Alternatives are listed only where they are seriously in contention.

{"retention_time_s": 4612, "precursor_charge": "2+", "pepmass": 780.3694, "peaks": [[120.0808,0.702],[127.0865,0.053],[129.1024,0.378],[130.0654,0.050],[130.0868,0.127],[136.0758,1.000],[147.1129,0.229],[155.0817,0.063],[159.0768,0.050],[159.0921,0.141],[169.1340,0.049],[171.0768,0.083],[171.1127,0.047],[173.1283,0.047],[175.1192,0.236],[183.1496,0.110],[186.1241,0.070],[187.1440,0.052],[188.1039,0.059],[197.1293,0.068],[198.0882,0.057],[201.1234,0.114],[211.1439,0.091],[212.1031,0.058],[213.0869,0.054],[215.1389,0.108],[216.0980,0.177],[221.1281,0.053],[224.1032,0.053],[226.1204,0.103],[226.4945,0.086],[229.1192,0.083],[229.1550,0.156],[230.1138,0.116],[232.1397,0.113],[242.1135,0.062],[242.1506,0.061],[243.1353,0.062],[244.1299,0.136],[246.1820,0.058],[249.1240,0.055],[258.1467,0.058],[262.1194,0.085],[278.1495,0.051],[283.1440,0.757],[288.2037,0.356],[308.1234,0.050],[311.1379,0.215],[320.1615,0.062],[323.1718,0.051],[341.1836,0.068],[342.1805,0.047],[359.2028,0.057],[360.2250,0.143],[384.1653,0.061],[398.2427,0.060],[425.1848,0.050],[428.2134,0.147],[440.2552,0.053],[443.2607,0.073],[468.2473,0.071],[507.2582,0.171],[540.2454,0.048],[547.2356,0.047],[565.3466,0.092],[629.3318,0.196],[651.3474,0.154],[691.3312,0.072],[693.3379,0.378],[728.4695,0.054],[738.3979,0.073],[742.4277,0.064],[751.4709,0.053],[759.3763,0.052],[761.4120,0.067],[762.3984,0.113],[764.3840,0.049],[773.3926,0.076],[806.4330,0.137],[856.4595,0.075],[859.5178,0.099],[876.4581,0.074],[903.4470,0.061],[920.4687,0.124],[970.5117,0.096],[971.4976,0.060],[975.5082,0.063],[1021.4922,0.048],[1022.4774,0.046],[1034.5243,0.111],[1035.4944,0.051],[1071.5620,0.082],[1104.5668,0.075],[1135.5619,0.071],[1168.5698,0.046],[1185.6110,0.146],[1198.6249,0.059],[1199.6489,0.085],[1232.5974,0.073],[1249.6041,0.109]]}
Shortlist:
1) YFNTNNIWM[Oxidation]NVK	0.99
Chemical formula: C71H102N18O20S; Theoretical neutral mass: 1558.7238 Da; Share of listed intensity explained: 53%; Bonds covered: 10 of 11; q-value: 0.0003; Observed mass: 1558.724 Da; Order not fixed by the main ion series: Y1-F2
Ions assigned: {"136.0758": "imm. Y", "283.1440": "a2", "120.0808": "imm. F", "129.1024": "y1-H2O", "693.3379": "y5", "147.1129": "y1", "311.1379": "b2", "216.0980": "internal-NT", "507.2582": "y4", "229.1550": "y2-NH3", "1185.6110": "y10-CH4SO", "360.2250": "y3", "159.0921": "imm. W", "806.4330": "y6", "130.0868": "y1-NH3", "920.4687": "y7", "1034.5243": "y8", "1249.6041": "y10", "970.5117": "y8-CH4SO", "262.1194": "internal-FN", "1071.5620": "y9-CH4SO", "443.2607": "y4-CH4SO", "1232.5974": "y10-NH3", "1135.5619": "y9", "742.4277": "y6-CH4SO", "903.4470": "y7-NH3", "188.1039": "internal-NT-CO", "246.1820": "y2", "198.0882": "internal-NT-H2O", "425.1848": "b3", "342.1805": "internal-NNI", "547.2356": "internal-WM[Oxidation]NV"}

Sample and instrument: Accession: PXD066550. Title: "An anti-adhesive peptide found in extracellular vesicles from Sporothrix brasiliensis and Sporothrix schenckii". Species sampled: Sporothrix sp. Extracellular vesicles were isolated from two sporotrichosis agents, Sporothrix brasiliensis and Sporothrix schenckii, grown on solid medium, and their protein cargo was characterised by label-free proteomics to find shared and species-specific components. Three biological replicates per species were run, mostly in technical duplicate. Digestion of the proteins employed trypsin. Instrument and fragmentation method: Orbitrap Exploris 480, HCD.